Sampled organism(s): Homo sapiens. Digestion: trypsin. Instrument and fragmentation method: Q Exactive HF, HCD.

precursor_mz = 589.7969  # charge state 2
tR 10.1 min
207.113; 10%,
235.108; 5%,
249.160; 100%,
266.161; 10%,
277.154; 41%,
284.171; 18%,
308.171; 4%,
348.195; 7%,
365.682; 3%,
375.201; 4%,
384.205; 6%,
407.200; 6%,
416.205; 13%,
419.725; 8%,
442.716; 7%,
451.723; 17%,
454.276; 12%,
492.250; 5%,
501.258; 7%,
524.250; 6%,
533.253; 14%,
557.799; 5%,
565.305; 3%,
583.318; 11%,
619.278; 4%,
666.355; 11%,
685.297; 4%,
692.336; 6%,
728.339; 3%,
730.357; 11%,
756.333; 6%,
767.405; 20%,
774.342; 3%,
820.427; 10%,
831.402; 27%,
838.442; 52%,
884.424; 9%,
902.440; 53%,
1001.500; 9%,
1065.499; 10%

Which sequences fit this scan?
LYATM[Oxidation]EK[Acetyl]HK - almost certain, 99%

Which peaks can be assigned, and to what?
y2+ 284.17 | y3+ 454.28 | y4+ 583.32 | y5+ 730.36 | y5++ 365.68 | y6+ 831.40 | y6++ 416.21 | y7+ 902.44 | y7++ 451.72 | y8+ 1065.50 | y8++ 533.25 | b2+ 277.15 | b3+ 348.20 | y2-H2O+ 266.16 | y4-H2O+ 565.31 | y5-CH4SO+ 666.36 | y6-CH4SO+ 767.41 | y6-CH4SO++ 384.21 | y6-H2O++ 407.20 | y7-CH4SO+ 838.44 | y7-H2O+ 884.42 | y7-CH4SO++ 419.73 | y7-H2O++ 442.72 | y8-CH4SO+ 1001.50 | y8-CH4SO++ 501.26 | y8-H2O++ 524.25 | a2+ 249.16 | precursor-CH4SO++ 557.80 | YA-CO internal 207.11 | YA internal 235.11 | K[Acetyl]H internal 308.17

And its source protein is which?
Histone acetyltransferase p300 (EP300, Q09472), residues 1584 to 1592; the same sequence is also encoded elsewhere (other genes: 1).